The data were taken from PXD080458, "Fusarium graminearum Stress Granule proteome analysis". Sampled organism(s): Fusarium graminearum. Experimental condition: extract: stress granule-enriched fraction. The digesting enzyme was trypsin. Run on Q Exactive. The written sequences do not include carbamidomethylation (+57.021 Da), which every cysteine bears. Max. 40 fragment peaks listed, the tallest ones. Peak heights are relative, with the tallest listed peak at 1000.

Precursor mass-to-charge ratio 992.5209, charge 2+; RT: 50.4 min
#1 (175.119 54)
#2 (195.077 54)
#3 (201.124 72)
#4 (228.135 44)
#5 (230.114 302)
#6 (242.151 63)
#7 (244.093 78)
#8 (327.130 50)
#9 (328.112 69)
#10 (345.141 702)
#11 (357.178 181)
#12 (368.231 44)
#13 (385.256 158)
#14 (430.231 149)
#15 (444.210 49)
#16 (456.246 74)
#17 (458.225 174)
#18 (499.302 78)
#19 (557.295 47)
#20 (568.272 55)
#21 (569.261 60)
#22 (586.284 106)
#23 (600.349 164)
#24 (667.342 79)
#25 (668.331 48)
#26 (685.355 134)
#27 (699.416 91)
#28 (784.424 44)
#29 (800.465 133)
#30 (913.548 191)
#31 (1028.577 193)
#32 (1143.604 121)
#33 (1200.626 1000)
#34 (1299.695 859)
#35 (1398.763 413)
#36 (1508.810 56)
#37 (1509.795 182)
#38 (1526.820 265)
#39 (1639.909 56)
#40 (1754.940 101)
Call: TQDIQVVGDDLTVTNPLR
Est. probability: 99%
Could also be: none
Calculated monoisotopic mass: 1983.0273 Da
Precursor mass error: -0.0 ppm
Share of listed intensity explained: 98%
Measured neutral mass: 1983.027 Da
Residues whose order the peaks leave open: T1-Q2, P16-L17
Marked peaks:
#1 (175.119 54) = y1
#2 (195.077 54) = ?
#3 (201.124 72) = int. TV
#4 (228.135 44) = int. QV
#5 (230.114 302) = b2
#6 (242.151 63) = int. IQ
#7 (244.093 78) = int. QD
#8 (327.130 50) = b3-H2O
#9 (328.112 69) = b3-NH3
#10 (345.141 702) = b3
#11 (357.178 181) = int. QDI
#12 (368.231 44) = y3-NH3
#13 (385.256 158) = y3
#14 (430.231 149) = a4
#15 (444.210 49) = ?
#16 (456.246 74) = int. DIQV
#17 (458.225 174) = b4
#18 (499.302 78) = y4
#19 (557.295 47) = ?
#20 (568.272 55) = b5-H2O
#21 (569.261 60) = b5-NH3
#22 (586.284 106) = b5
#23 (600.349 164) = y5
#24 (667.342 79) = b6-H2O
#25 (668.331 48) = b6-NH3
#26 (685.355 134) = b6
#27 (699.416 91) = y6
#28 (784.424 44) = b7
#29 (800.465 133) = y7
#30 (913.548 191) = y8
#31 (1028.577 193) = y9
#32 (1143.604 121) = y10
#33 (1200.626 1000) = y11
#34 (1299.695 859) = y12
#35 (1398.763 413) = y13
#36 (1508.810 56) = y14-H2O
#37 (1509.795 182) = y14-NH3
#38 (1526.820 265) = y14
#39 (1639.909 56) = y15
#40 (1754.940 101) = y16